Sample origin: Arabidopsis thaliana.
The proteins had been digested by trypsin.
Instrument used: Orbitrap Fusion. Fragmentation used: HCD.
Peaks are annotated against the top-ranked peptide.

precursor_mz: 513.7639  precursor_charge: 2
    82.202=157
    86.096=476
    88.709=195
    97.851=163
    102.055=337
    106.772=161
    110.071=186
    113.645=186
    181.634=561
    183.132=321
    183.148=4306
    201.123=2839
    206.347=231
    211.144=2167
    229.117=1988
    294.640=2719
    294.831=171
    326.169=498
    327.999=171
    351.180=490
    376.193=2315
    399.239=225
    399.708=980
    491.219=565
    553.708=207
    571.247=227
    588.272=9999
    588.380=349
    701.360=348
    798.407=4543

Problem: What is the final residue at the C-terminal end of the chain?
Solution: Arginine, written R.

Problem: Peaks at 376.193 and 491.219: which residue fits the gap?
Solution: They sit 115.026 apart, and that matches aspartate (D) (residue mass 115.027).

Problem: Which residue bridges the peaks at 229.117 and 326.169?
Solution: The separation is 97.052, consistent with proline (P) at residue mass 97.053.

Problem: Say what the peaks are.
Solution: 376.193 = y4; 491.219 = y5; 588.272 = y6; 294.640 = y6++; 701.360 = y7; 351.180 = y7++; 798.407 = y8; 399.708 = y8++; 229.117 = b2; 326.169 = b3; 571.247 = y6-NH3; 201.123 = a2; 183.148 = internal-PL-CO; 211.144 = internal-PL; 86.096 = imm L/I; 102.055 = imm E

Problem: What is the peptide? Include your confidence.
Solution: VEPLPDGSGR
Match confidence: 0.99